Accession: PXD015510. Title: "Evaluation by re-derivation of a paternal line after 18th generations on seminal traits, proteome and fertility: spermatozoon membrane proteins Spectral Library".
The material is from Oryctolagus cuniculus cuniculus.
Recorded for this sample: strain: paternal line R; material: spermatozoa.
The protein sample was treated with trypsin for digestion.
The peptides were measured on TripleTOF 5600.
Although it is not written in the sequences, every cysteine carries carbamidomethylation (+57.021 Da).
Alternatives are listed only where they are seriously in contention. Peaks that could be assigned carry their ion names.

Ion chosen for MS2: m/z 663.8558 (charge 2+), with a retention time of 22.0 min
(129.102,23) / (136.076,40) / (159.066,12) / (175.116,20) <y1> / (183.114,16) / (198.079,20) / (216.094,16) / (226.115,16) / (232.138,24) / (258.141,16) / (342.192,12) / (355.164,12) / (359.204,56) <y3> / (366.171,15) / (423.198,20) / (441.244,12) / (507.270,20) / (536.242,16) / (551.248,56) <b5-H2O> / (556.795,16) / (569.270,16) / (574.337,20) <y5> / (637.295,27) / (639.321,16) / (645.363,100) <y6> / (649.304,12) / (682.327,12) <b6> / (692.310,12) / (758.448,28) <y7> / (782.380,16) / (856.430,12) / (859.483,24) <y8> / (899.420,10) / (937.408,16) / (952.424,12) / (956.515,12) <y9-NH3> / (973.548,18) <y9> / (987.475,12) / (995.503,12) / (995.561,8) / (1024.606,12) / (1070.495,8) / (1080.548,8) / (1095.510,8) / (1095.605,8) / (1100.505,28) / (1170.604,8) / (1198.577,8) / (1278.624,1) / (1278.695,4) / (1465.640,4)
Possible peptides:
1) (-17.03)-QELNTIASKPSR 99%
PTMs: cyclisation to pyroglutamate on the N-terminus
Chemical formula: C56H95N17O20
Calculated mass: 1325.6939 Da
Explained intensity: 37%
Bond coverage: 7 of 11
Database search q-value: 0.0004
Species: Oryctolagus cuniculus
Neutral mass: 1325.697 Da
Order taken from the database: Q1-L3, S8-K9, P10-S11